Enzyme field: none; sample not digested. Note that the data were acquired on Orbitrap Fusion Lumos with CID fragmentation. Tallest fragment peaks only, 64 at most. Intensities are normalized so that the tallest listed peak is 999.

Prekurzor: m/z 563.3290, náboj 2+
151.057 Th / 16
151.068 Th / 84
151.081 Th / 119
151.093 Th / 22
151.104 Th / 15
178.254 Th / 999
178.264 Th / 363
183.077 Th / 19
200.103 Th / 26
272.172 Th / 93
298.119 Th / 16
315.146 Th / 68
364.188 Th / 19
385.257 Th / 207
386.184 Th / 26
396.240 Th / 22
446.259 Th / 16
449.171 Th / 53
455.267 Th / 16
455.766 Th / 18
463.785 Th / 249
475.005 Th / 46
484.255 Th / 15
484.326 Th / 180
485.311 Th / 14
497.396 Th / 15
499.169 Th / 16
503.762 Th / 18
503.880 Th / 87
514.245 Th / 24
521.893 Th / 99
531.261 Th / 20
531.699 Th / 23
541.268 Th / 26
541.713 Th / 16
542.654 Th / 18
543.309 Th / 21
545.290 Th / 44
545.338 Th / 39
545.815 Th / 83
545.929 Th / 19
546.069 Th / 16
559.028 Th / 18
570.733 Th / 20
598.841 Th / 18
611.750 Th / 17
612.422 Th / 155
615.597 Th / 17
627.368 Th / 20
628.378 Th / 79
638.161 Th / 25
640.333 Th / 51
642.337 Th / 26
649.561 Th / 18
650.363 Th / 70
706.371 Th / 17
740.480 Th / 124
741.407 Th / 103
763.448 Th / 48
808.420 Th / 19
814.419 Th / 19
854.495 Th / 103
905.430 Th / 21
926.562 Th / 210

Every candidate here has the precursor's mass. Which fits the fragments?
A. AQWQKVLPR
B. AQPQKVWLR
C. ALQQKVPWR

Which one? A, AQWQKVLPR.

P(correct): 0.99
Ion assignments: 272.172 y2 | 385.257 y3 | 484.326 y4 | 612.422 y5 | 740.480 y6 | 926.562 y7 | 463.785 y7²⁺ | 200.103 b2 | 386.184 b3 | 514.245 b4 | 642.337 b5 | 741.407 b6 | 854.495 b7 | 455.267 y7-NH3²⁺ | 183.077 b2-NH3 | 455.766 y7-NH3²⁺ iso1